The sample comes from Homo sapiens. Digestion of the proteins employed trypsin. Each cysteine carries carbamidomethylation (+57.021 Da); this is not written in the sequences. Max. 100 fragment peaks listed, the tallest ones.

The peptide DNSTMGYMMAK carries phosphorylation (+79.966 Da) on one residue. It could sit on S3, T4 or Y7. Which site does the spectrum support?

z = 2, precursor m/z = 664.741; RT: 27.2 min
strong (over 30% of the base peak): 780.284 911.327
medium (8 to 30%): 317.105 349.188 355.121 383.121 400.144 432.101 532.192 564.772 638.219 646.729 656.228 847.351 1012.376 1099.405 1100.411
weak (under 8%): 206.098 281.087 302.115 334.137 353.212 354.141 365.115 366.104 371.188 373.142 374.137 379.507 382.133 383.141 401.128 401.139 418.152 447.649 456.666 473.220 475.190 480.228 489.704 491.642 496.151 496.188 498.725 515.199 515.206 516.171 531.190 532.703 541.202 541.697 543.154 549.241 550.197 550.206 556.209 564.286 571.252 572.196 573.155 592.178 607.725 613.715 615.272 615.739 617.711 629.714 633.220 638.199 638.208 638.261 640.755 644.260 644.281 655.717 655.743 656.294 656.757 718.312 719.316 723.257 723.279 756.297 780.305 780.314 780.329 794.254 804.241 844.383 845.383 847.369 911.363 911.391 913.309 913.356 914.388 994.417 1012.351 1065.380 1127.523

Putting the modification on Y7 matches b4 at 418.152, y6 at 780.284 and y7 at 911.327; putting it on T4 does not. The modification must be on Y7, not on S3, to fit y6 at 780.284, y7 at 911.327 and y8 at 1012.376. It is on Y7, making the peptide DNSTMGY[Phospho]MMAK.

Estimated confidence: 0.99
Marked peaks: b3 (317.105) | y3 (349.188) | y6-NH3(2+) (382.133) | b4-H2O (400.144) | b4-NH3 (401.128) | b4 (418.152) | internal-MGY[Phospho] (432.101) | y7-NH3(2+) (447.649) | y4 (480.228) | b5-H2O (531.190) | y9-H2O(2+) (541.202) | y9-NH3(2+) (541.697) | y9(2+) (550.206) | p-H3PO4(2+) (615.739) | p-H2O(2+) (655.743) | p-NH3(2+) (656.228) | y5 (723.257) | y6 (780.284) | y7 (911.327) | y8 (1012.376) | y9 (1099.405) | y9 isotope (1100.411)